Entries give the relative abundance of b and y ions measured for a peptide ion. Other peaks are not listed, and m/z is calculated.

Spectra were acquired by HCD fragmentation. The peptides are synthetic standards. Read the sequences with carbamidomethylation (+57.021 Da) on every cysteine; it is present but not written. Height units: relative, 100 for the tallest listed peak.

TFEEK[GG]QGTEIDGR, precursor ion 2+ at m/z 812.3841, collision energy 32
-----
175.1190; 4 = y1
232.1404; 55 = y2
249.1234; 32 = b2
347.1674; 24 = y3
378.1660; 16 = b3
460.2514; 16 = y4
507.2086; 7 = b4
559.2834; 9 = y9++
589.2940; 16 = y5
623.8047; 3 = y10++
688.3260; 4 = y11++
690.3417; 15 = y6
747.3632; 100 = y7
749.3464; 8 = b5
761.8602; 4 = y12++
875.4218; 69 = y8
877.4050; 3 = b6
934.4265; 2 = b7
1117.5596; 31 = y9
1246.6022; 26 = y10
1375.6448; 21 = y11
-----

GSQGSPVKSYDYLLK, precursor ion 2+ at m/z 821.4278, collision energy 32
-----
145.0608; 7 = b2
147.1128; 74 = y1
260.1969; 97 = y2
273.1194; 15 = b3
330.1408; 17 = b4
373.2809; 22 = y3
417.1729; 19 = b5
451.2369; 1 = y7++
514.2256; 3 = b6
515.2844; 6 = y8++
536.3442; 58 = y4
553.7593; 17 = b11++
564.8186; 1 = y9++
613.3450; 31 = y10++
635.2910; 12 = b12++
651.3712; 12 = y5
656.8610; 14 = y11++
685.3718; 14 = y12++
691.8329; 5 = b13++
741.3890; 17 = b8
748.3750; 2 = b14++
749.4010; 14 = y13++
792.9171; 9 = y14++
814.4345; 12 = y6
828.4210; 7 = b9
901.4666; 45 = y7
991.4843; 6 = b10
1029.5615; 40 = y8
1106.5112; 60 = b11
1128.6299; 9 = y9
1225.6827; 100 = y10
1269.5746; 46 = b12
1312.7147; 10 = y11
1369.7362; 26 = y12
1382.6587; 41 = b13
1495.7427; 13 = b14
-----

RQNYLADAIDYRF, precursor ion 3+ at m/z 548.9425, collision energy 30
-----
166.0863; 27 = y1
281.6403; 20 = b4++
285.1670; 5 = b2
322.1874; 8 = y2
338.1823; 20 = b5++
357.1845; 5 = y5++
373.7008; 8 = b6++
399.2099; 40 = b3
431.2143; 5 = b7++
485.2507; 81 = y3
562.2732; 86 = b4
600.2776; 100 = y4
675.3573; 50 = b5
713.3617; 40 = y5
740.3706; 6 = b12++
746.3944; 21 = b6
784.3988; 26 = y6
861.4213; 51 = b7
899.4258; 35 = y7
932.4584; 33 = b8
970.4629; 29 = y8
-----

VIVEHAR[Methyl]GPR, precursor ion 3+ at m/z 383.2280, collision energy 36
-----
175.1190; 18 = y1
213.1598; 18 = b2
272.1717; 7 = y2
285.6772; 5 = y5++
329.1932; 26 = y3
354.2066; 49 = y6++
418.7279; 30 = y7++
468.2621; 100 = y8++
524.8041; 33 = y9++
570.3470; 3 = y5
707.4059; 1 = y6
836.4485; 1 = y7
-----

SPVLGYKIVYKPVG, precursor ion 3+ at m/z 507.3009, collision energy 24
-----
185.0921; 41 = b2
272.1605; 33 = y3
282.1630; 1 = y5++
284.1605; 45 = b3
331.6972; 5 = y6++
373.2158; 8 = b7++
388.2393; 9 = y7++
397.2445; 22 = b4
400.2554; 8 = y4
429.7578; 11 = b8++
452.2867; 8 = y8++
454.2660; 5 = b5
479.2920; 9 = b9++
533.8184; 7 = y9++
562.3292; 95 = y10++
563.3188; 45 = y5
617.3293; 9 = b6
618.8712; 100 = y11++
662.3872; 29 = y6
668.4054; 90 = y12++
673.3976; 1 = b12++
716.9318; 12 = y13++
722.9318; 1 = b13++
745.4243; 13 = b7
775.4713; 12 = y7
858.5084; 5 = b8
-----

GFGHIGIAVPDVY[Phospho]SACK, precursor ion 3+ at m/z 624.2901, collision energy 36
-----
147.1128; 28 = y1
307.1435; 34 = y2
378.1806; 11 = y3
399.1775; 20 = b4
465.2126; 27 = y4
510.1988; 100 = y8++
512.2616; 24 = b5
569.2831; 23 = b6
682.3671; 34 = b7
708.2422; 44 = y5
753.4042; 81 = b8
807.3107; 43 = y6
852.4727; 23 = b9
922.3376; 59 = y7
1019.3904; 63 = y8
-----

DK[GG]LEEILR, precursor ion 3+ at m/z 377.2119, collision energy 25
-----
175.1190; 32 = y1
201.1472; 5 = y3++
288.2030; 56 = y2
358.1721; 31 = b2
386.7318; 5 = y6++
401.2871; 54 = y3
471.2562; 33 = b3
530.3297; 100 = y4
600.2988; 12 = b4
659.3723; 44 = y5
729.3414; 8 = b5
772.4564; 8 = y6
-----

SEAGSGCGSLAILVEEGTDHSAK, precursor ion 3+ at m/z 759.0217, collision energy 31
-----
147.1128; 5 = y1
217.0819; 100 = b2
218.1499; 3 = y2
288.1190; 18 = b3
305.1819; 10 = y3
345.1405; 6 = b4
358.1721; 3 = y7++
432.1725; 3 = b5
442.2408; 31 = y4
487.2147; 3 = y9++
536.7489; 9 = y10++
557.2678; 9 = y5
593.2910; 7 = y11++
649.8329; 2 = y12++
658.3155; 7 = y6
685.3515; 3 = y13++
715.3369; 32 = y7
741.8936; 3 = y14++
793.2781; 2 = b9
813.9203; 14 = y16++
844.3795; 30 = y8
893.9356; 5 = y17++
906.3622; 4 = b10
922.4464; 11 = y18++
965.9624; 4 = y19++
973.4221; 62 = y9
977.3993; 10 = b11
994.4731; 6 = y20++
1029.9917; 9 = y21++
1072.4906; 70 = y10
1090.4834; 10 = b12
1185.5746; 66 = y11
1203.5674; 4 = b13
1298.6587; 27 = y12
1369.6958; 25 = y13
1482.7799; 7 = y14
1569.8119; 2 = y15
1626.8334; 5 = y16
-----

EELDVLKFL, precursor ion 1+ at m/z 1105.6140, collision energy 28
-----
259.0925; 10 = b2
279.1703; 5 = y2
372.1765; 13 = b3
407.2653; 54 = y3
487.2035; 50 = b4
520.3494; 32 = y4
586.2719; 97 = b5
619.4178; 10 = y5
699.3560; 53 = b6
734.4447; 6 = y6
827.4509; 17 = b7
847.5287; 7 = y7
974.5193; 100 = b8
976.5714; 2 = y8
-----